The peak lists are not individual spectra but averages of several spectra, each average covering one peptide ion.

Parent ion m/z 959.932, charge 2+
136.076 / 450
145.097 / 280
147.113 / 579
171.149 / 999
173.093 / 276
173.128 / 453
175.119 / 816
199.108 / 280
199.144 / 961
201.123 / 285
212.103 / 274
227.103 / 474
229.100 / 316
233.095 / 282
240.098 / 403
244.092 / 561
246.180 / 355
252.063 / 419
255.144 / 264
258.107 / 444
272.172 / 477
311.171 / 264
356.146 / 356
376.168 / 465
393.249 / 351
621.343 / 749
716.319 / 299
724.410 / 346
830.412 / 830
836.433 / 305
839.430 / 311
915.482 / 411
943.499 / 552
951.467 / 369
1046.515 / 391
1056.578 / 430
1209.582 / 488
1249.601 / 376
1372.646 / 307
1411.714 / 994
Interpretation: TAMNEYYMANWQQLR - high
Modified residues: none; Molecular formula: C84H123N23O25S2; Monoisotopic mass: 1917.8502 Da; Intensity explained: 19%; From protein: Peptide antibiotic transporter SbmA (sbmA, P0AFY6); Species: Escherichia coli; Stretches of unproven order: T1-A2, M3-E5, A9-L14
Peak labels: 136.08 Y immonium | 145.10 a2 | 173.09 b2 | 175.12 y1 | 915.48 y7 | 1046.52 y8 | 1209.58 y9 | 1372.65 y10

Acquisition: Material from Escherichia coli was analysed. Acquired with HCD fragmentation.